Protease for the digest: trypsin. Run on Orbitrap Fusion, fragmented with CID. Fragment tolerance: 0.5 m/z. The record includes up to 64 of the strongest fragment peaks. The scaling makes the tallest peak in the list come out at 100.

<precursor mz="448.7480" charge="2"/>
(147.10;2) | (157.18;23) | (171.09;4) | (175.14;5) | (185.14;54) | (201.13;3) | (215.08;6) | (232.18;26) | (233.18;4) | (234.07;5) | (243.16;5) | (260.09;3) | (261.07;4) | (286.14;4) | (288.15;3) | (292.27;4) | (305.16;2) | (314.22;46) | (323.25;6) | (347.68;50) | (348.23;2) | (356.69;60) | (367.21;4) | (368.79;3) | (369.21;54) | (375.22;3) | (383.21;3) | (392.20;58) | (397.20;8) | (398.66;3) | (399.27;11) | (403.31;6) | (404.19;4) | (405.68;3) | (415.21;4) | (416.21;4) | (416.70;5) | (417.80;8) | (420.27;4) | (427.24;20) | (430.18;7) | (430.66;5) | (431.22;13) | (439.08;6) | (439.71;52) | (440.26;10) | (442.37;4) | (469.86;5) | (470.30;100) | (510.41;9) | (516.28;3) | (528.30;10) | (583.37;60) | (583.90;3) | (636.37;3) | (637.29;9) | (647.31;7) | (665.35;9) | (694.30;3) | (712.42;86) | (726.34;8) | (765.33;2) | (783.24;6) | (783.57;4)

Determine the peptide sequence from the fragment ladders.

For precursor m/z 448.7480 and charge 2+: neutral mass 895.481 Da.

y series (read from the C-terminus; start 19.018, water plus a proton):
y1 175.14: +156.12 = R
y2 232.18: +57.04 = G
y3 369.21: +137.03 = H
y4 470.30: +101.09 = T
y5 583.37: +113.07 = L/I
y6 712.42: +129.05 = E
Spacing between the final y ion and MH+: 184.07 = a mass that would fit A + L/I, or P + S

b series from the N-terminal end, starting value H+ (1.007):
b2 185.14: +184.13 = a mass that would fit A + L/I, or P + S
b3 314.22: +129.08 = E
b4 427.24: +113.02 = L/I
b5 528.30: +101.06 = T
b6 665.35: +137.05 = H
Whole peptide (MH+, less water) minus the last b ion: 213.13 = a mass that would fit G + R, or N + V

Putting the steps together: [184.13]ELTHGR. This is not a full sequence. Any L could be I.

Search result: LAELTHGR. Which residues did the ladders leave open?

Gap 184.13 -> LA (184.121)
Its calculated mass is 895.488 Da, and the precursor gives 895.481.

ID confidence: secure, 99%
Ion assignments: 157.18 (a2) | 175.14 (y1) | 185.14 (b2) | 232.18 (y2) | 286.14 (a3) | 314.22 (b3) | 356.69 (y6²⁺) | 369.21 (y3) | 392.20 (y7²⁺) | 399.27 (a4) | 427.24 (b4) | 439.71 (parent-H2O²⁺) | 470.30 (y4) | 510.41 (b5-H2O) | 528.30 (b5) | 583.37 (y5) | 647.31 (b6-H2O) | 665.35 (b6) | 712.42 (y6) | 765.33 (y7-H2O)